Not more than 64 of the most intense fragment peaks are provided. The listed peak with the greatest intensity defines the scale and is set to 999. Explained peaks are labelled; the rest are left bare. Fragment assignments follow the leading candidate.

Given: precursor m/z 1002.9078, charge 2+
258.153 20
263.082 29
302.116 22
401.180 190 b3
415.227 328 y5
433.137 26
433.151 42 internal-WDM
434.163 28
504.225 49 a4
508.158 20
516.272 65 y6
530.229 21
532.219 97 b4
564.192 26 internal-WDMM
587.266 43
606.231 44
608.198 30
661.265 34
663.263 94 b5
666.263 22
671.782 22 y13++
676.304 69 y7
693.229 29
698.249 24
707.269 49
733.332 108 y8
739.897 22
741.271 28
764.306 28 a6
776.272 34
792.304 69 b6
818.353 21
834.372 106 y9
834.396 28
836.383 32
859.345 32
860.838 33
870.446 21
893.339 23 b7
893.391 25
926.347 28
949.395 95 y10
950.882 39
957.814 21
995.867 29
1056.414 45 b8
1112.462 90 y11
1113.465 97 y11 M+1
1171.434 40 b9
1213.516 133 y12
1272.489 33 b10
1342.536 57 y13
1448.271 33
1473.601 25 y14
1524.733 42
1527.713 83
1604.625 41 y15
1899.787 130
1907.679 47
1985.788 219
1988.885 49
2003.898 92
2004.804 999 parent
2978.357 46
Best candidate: VWDMMETYDTGC(cam)TPGGGK (0.99)
Mods: carbamidomethylation on C12
Elemental formula: C84H125N21O30S3
Explained intensity: 65%
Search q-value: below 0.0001
From protein: Complement C3-like (LOC116042833, A0A8C9X3F2)
Protein positions: 613-630
Observed mass: 2003.801 Da
Stretches of unproven order: V1-D3, P14-K18

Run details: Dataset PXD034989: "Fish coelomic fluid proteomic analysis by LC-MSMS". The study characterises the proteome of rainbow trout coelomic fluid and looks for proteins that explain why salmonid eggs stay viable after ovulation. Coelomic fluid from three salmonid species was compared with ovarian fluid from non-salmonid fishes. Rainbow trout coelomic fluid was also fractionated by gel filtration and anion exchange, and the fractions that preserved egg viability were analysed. Digestion protease: trypsin. Spectrometer: timsTOF Pro.